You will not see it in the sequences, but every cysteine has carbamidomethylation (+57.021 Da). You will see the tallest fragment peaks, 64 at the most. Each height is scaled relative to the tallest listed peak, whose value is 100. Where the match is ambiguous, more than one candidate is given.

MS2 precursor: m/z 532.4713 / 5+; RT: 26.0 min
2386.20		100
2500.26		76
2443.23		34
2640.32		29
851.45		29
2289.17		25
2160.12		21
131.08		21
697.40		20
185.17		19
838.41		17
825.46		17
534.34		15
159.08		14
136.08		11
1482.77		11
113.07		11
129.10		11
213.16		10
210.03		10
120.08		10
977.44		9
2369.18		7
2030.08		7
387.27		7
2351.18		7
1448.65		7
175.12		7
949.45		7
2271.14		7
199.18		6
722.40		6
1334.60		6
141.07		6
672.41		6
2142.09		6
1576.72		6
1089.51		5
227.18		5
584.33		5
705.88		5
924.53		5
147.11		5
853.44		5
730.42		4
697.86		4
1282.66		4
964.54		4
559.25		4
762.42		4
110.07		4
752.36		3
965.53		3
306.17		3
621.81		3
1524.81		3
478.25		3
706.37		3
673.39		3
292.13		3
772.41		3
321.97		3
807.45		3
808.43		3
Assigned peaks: 175.12 y1; 387.27 y3; 534.34 y4; 697.40 y5; 825.46 y6; 924.53 y7; 584.33 y9(2+); 1282.66 y10; 705.88 y11(2+); 762.42 y12(2+); 2160.12 y17; 2289.17 y18; 2386.20 y19; 2443.23 y20; 2500.26 y21; 159.08 b2; 808.43 y6-NH3; 2142.09 y17-H2O; 2271.14 y18-H2O; 2369.18 y19-NH3; 141.07 b2-H2O; 559.25 b11-H2O(2+); 131.08 a2; 185.17 IV-CO internal; 213.16 IV internal; 292.13 QY internal; 110.07 H immonium; 120.08 F immonium; 136.08 Y immonium
Proposed sequence: GTGGPEEVRDHLQDDKVQYFIVR
Estimated probability: 99%
Other contenders: n/a
Chemical formula: C116H180N34O38
Calculated mass: 2657.3198 Da
Error: +0.1 ppm
Explained intensity: 65%
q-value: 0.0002
Species: Acanthamoeba castellanii

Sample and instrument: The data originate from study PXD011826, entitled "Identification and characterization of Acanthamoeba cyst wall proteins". Organism(s): Acanthamoeba castellanii str. Neff. The sample: strain: Neff; material: purified mature cyst walls. Enzymatic digestion was performed using trypsin.